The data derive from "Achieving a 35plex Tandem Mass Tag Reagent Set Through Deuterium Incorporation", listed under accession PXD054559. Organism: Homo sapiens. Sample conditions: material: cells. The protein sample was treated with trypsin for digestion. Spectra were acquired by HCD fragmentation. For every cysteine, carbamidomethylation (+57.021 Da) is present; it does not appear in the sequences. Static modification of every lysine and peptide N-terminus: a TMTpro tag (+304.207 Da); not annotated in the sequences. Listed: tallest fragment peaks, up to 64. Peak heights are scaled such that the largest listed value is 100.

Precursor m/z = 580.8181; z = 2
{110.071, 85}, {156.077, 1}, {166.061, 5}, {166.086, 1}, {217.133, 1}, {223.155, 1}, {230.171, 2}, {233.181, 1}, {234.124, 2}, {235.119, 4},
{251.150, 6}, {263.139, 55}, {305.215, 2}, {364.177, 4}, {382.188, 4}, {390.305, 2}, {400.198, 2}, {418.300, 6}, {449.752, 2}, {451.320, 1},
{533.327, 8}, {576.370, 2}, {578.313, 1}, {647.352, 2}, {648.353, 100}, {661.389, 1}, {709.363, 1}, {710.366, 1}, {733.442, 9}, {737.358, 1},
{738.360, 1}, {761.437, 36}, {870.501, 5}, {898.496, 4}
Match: LDDIHPF (almost certain)
Molecular formula: C48[13C]7H82N10[15N]2O15 | Matched intensity: 92% | Bond coverage: 6 of 6 | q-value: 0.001 | Source protein: GTP-binding protein 4 (GTPBP4, Q9BZE4) | Protein positions: 72-78 | Organism: Homo sapiens | Termini: one end was not made by the enzyme | Stretches of unproven order: none
Fragment assignments:
{110.071, 85} H immonium, {156.077, 1} unknown, {166.061, 5} unknown, {166.086, 1} y1, {217.133, 1} unknown, {223.155, 1} int. IH-CO, {230.171, 2} unknown, {233.181, 1} unknown, {234.124, 2} unknown, {235.119, 4} int. HP,
{251.150, 6} int. IH, {263.139, 55} y2, {305.215, 2} cleaved tag, {364.177, 4} unknown, {382.188, 4} y3-H2O, {390.305, 2} a1, {400.198, 2} y3, {418.300, 6} b1, {449.752, 2} b5 2+, {451.320, 1} unknown,
{533.327, 8} b2, {576.370, 2} unknown, {578.313, 1} unknown, {647.352, 2} unknown, {648.353, 100} b3, {661.389, 1} unknown, {709.363, 1} unknown, {710.366, 1} unknown, {733.442, 9} a4, {737.358, 1} unknown,
{738.360, 1} unknown, {761.437, 36} b4, {870.501, 5} a5, {898.496, 4} b5